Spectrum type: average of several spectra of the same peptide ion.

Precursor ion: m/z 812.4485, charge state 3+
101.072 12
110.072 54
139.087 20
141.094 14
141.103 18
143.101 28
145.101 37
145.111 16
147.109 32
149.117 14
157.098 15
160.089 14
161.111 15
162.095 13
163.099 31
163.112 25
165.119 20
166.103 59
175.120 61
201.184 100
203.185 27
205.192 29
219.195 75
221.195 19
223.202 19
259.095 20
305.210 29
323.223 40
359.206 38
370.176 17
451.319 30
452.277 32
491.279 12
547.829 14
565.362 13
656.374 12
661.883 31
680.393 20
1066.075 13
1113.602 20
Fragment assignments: {"y1 +R": 175.120, "y6": 656.374, "y11": 1113.602, "b6(2+)": 491.279, "b7(2+) +L": 547.829, "b9(2+) +ID": 661.883, "y3-17": 370.176, "imm H": 110.072, "tag ion": 305.210}
Ranked matches:
1. (itraq8)-ANRPHTLIDASGLEVGLPDR | 90%
Modifications: an iTRAQ 8-plex tag on the N-terminus | Theoretical neutral mass: 2434.3235 Da | Bonds covered: 5 of 19 | Residues whose order the peaks leave open: A1-T6, I8-D9, A10-E14, V15-D19

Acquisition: This sample is of Escherichia coli origin. Fragmentation | HCD.